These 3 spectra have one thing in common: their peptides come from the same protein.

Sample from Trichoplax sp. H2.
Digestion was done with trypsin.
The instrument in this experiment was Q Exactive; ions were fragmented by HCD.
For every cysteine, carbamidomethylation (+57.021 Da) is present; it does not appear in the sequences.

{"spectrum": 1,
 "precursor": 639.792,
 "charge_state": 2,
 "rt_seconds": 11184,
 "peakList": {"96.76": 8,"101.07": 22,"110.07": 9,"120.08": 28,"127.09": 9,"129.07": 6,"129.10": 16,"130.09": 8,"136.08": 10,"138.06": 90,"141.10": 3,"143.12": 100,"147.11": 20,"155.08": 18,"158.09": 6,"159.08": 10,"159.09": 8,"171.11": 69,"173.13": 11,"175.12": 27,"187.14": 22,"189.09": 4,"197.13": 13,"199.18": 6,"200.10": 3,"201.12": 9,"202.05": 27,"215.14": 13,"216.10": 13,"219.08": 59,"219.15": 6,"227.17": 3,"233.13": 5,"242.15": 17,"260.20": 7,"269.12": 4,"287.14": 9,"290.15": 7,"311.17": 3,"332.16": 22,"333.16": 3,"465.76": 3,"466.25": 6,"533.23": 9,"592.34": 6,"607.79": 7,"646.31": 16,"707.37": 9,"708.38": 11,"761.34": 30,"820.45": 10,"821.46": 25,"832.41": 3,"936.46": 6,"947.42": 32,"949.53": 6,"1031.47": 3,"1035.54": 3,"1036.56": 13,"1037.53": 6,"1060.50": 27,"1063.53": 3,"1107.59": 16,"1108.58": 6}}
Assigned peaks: y1 = 175.12 | y2 = 290.15 | y4 = 533.23 | y5 = 646.31 | y6 = 761.34 | y7 = 947.42 | y8 = 1060.50 | b2 = 219.08 | b3 = 332.16 | y1-NH3 = 158.09 | b2-CH4SO = 155.08 | prec-CH4SO 2+ = 607.79 | immonium W = 159.09
Top hit: AM(+15.99)LWDLNEDR, probability 99%
Probably co-isolated: AVASQLDANFLK (2+, m/z 638.85): y1 = 147.11 | b2 = 171.11 | b3 = 242.15 | y2 = 260.20 | y5 = 592.34 | y6 = 707.37 | y7 = 820.45

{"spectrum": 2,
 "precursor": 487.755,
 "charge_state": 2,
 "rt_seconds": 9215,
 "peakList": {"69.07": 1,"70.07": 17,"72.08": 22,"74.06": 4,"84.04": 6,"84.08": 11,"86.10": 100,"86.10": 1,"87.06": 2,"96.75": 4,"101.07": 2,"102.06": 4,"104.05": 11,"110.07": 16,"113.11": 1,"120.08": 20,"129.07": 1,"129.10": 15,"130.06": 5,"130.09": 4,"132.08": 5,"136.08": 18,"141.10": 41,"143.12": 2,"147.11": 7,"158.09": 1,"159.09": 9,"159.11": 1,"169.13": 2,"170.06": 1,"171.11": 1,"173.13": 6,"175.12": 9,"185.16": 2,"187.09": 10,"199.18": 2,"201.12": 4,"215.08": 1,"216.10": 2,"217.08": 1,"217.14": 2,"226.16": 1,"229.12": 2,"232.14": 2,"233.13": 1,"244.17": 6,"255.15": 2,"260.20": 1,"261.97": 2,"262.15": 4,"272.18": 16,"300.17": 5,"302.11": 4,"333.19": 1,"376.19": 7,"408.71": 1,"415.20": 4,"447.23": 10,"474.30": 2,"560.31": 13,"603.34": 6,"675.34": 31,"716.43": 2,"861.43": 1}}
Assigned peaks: y1 = 175.12 | y2 = 232.14 | y3 = 333.19 | y4 = 447.23 | y5 = 560.31 | y6 = 675.34 | y7 = 861.43 | b2 = 300.17 | b3 = 415.20 | y1-NH3 = 158.09 | a2 = 272.18 | internal DL-CO = 201.12 | internal NT = 216.10 | internal DL = 229.12 | internal WD = 302.11 | immonium T = 74.06 | immonium L/I = 86.10 | immonium N = 87.06 | immonium W = 159.09
Top hit: LWDLNTGR, probability 99%

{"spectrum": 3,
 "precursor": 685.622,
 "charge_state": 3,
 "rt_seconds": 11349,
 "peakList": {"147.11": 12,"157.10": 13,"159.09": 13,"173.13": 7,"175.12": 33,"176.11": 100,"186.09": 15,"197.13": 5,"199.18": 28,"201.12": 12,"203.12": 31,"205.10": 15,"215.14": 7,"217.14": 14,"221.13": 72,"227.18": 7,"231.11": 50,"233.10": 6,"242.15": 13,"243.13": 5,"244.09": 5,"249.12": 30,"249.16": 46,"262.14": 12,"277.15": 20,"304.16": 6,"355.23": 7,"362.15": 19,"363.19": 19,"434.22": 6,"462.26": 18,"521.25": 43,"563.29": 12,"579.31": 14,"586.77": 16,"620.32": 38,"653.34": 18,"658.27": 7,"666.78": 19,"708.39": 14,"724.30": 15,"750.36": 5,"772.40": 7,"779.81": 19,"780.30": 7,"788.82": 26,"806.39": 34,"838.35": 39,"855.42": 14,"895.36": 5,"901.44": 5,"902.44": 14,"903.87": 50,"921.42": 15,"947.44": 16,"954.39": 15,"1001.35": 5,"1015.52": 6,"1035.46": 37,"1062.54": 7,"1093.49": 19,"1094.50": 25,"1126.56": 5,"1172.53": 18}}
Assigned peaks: y1 = 175.12 | y3 = 434.22 | y4 = 521.25 | y5 = 620.32 | y6 = 806.39 | y7 = 921.42 | y8 = 1035.46 | y9 = 1172.53 | y9 2+ = 586.77 | y10 2+ = 666.78 | y11 2+ = 724.30 | y12 2+ = 788.82 | y13 2+ = 838.35 | y14 2+ = 903.87 | y15 2+ = 954.39 | b2 = 249.12 | y10-NH3 2+ = 658.27 | y12-H2O 2+ = 779.81 | y12-NH3 2+ = 780.30 | y14-NH3 2+ = 895.36 | b2-H2O = 231.11 | b3-H2O = 362.15 | a2 = 221.13 | internal TM-CO = 205.10 | internal TM = 233.10 | immonium W = 159.09
Top hit: FTMVEDCHNDWVSCVR, probability 99%

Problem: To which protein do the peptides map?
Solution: Small ribosomal subunit protein RACK1 (TRIADDRAFT_37621, B3RW27, Trichoplax adhaerens).

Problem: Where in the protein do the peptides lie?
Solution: LWDLNTGR (90-97), FTMVEDCHNDWVSCVR (141-156), AMLWDLNEDR (217-226).

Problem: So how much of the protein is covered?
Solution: Coverage by residue: 34 of 322 (11%).